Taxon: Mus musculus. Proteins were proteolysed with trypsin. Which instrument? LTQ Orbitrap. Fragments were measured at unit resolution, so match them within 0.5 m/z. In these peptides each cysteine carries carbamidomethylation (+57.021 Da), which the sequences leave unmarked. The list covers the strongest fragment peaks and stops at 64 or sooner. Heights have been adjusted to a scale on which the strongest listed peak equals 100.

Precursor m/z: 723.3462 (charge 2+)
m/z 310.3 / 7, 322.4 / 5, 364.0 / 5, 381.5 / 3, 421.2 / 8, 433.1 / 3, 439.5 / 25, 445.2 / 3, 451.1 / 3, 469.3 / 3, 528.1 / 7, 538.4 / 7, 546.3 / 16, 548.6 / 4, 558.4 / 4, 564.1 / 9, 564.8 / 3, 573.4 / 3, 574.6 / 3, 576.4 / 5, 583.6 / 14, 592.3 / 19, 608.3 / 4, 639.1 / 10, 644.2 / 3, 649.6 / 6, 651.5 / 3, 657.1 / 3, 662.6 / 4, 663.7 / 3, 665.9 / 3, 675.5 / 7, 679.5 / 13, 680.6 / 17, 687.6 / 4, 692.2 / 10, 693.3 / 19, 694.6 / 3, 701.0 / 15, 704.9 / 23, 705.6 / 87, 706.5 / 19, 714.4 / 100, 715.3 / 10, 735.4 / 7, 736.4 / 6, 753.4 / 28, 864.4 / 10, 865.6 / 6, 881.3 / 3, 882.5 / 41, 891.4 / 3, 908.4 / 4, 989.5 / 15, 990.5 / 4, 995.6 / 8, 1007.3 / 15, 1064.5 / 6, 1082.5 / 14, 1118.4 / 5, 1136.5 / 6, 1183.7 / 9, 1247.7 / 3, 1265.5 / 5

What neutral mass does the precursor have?
Subtract 1.00728 from the m/z and multiply the result by 2: 1444.678 Da.

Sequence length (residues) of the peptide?
12 residues long.

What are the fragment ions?
310.3 (y2), 364.0 (b3), 421.2 (y3-H2O), 433.1 (b4-H2O), 439.5 (y3), 451.1 (b4), 538.4 (y4), 546.3 (b5-H2O), 564.1 (b5), 592.3 (y10++), 639.1 (y5), 665.9 (y11++), 693.3 (b6), 714.4 (prec-H2O++), 735.4 (y6-H2O), 753.4 (y6), 864.4 (y7-H2O), 865.6 (y7-H2O isotope), 882.5 (y7), 891.4 (b8-NH3), 908.4 (b8), 989.5 (b9-H2O), 995.6 (y8), 1007.3 (b9), 1064.5 (y9-H2O), 1082.5 (y9), 1118.4 (b10-H2O), 1136.5 (b10), 1183.7 (y10), 1247.7 (b11-H2O), 1265.5 (b11)

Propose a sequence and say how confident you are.
DFTSLENTVEER(+6)
Confidence: firm, 99%

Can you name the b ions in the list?
b3, b4, b5, b6, b8, b9, b10 and b11.

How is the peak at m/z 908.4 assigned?
The peak at m/z 908.4 is assigned to b8, which represents the first 8 residues (DFTSLENT), charge 1+.